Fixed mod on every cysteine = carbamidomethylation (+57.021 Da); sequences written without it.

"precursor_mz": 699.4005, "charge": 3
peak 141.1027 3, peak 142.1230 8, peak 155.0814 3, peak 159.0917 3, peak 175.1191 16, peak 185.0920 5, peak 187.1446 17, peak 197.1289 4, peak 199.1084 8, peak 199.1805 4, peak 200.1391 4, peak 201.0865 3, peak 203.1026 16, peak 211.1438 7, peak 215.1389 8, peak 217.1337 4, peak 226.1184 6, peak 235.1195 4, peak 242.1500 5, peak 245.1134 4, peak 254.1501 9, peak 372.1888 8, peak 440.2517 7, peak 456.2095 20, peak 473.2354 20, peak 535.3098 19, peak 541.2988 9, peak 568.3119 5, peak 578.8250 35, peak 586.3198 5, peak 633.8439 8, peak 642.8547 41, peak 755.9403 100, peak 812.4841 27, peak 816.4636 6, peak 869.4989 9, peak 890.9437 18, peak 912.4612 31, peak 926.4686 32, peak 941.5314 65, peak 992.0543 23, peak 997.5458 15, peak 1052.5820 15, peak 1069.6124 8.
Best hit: LTGSNLLLQSPGVLTAARER [99%]
Precursor mass error: +2.2 ppm; Precursor neutral mass: 2095.180 Da
Explained peaks:
peak 141.1027 3 (unassigned), peak 142.1230 8 (unassigned), peak 155.0814 3 (int(PG)), peak 159.0917 3 (unassigned), peak 175.1191 16 (y1), peak 185.0920 5 (int(SP)), peak 187.1446 17 (a2), peak 197.1289 4 (b2-H2O), peak 199.1084 8 (unassigned), peak 199.1805 4 (unassigned), peak 200.1391 4 (unassigned), peak 201.0865 3 (unassigned), peak 203.1026 16 (unassigned), peak 211.1438 7 (unassigned), peak 215.1389 8 (b2), peak 217.1337 4 (unassigned), peak 226.1184 6 (unassigned), peak 235.1195 4 (unassigned), peak 242.1500 5 (int(LQ)), peak 245.1134 4 (unassigned), peak 254.1501 9 (b3-H2O), peak 372.1888 8 (int(GSNL)), peak 440.2517 7 (unassigned), peak 456.2095 20 (b5-NH3), peak 473.2354 20 (b5), peak 535.3098 19 (y10^2), peak 541.2988 9 (unassigned), peak 568.3119 5 (b6-H2O), peak 578.8250 35 (y11^2), peak 586.3198 5 (b6), peak 633.8439 8 (y12-H2O^2), peak 642.8547 41 (y12^2), peak 755.9403 100 (y14^2), peak 812.4841 27 (b8), peak 816.4636 6 (y7), peak 869.4989 9 (y16^2), peak 890.9437 18 (unassigned), peak 912.4612 31 (unassigned), peak 926.4686 32 (unassigned), peak 941.5314 65 (y18^2), peak 992.0543 23 (y19^2), peak 997.5458 15 (unassigned), peak 1052.5820 15 (y10-NH3), peak 1069.6124 8 (y10).

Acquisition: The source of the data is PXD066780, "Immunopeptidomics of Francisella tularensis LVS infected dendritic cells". Digestion enzyme: none used. The instrument in this experiment was Q Exactive.